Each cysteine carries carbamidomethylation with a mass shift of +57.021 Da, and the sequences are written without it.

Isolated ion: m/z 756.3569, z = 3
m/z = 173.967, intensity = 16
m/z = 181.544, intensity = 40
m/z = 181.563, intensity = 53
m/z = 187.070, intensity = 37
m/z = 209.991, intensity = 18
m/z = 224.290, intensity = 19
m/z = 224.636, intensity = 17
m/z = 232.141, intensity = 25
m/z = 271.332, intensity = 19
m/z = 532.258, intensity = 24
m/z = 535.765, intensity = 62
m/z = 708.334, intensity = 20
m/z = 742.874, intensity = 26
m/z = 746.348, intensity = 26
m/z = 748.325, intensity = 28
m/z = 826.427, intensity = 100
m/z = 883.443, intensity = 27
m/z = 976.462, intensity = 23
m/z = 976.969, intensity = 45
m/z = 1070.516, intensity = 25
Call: [Acetyl]-SGEGENPASKPTPVQDVQGDGR
Certainty: strong
Could also be: -
Modifications: acetylation on the N-terminus | Precursor error: +1.2 ppm | Bond coverage: 8 of 21 | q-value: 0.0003 | Source protein: Platelet-activating factor acetylhydrolase IB subunit alpha1 (Pafah1b3, Q61205) | Residues: 2-23 | Measured neutral mass: 2266.049 Da
Assignments: 232.141 y2 +GR; 532.258 y5 +QGD; 746.348 y7 +DV; 1070.516 y10 +PVQ; 535.765 y10++; 826.427 y16++; 883.443 y17++ +N; 976.462 y19++ +GE; 187.070 b2 +[Acetyl]-SG; 976.969 y19++ isotope

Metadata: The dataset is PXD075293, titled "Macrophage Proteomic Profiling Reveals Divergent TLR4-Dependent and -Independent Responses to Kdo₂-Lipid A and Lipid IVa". Sample organism: Mus musculus. Immortalized mouse bone-marrow-derived macrophages were stimulated with hexa-acylated Kdo2-lipid A or tetra-acylated lipid IVa extracellularly, by transfection, or by Pam3CSK4 priming followed by transfection (non-canonical inflammasome stimulation), and profiled by label-free proteomics. These runs are a pilot comparing acyloxyacyl hydrolase (AOAH) knockout and wild-type macrophages under double stimulation with Kdo2-lipid A. Sample details: strain: immortalized bone-marrow-derived macrophages (iBMDM); material: cells; genotype: AOAH knockout; treatment: Pam3CSK4 priming then transfected Kdo2-lipid A (double stimulation); time: 6 h priming then 24 h transfection. Digestion of the proteins employed trypsin. Tandem mass spectra were obtained on LTQ Orbitrap Elite by means of HCD fragmentation.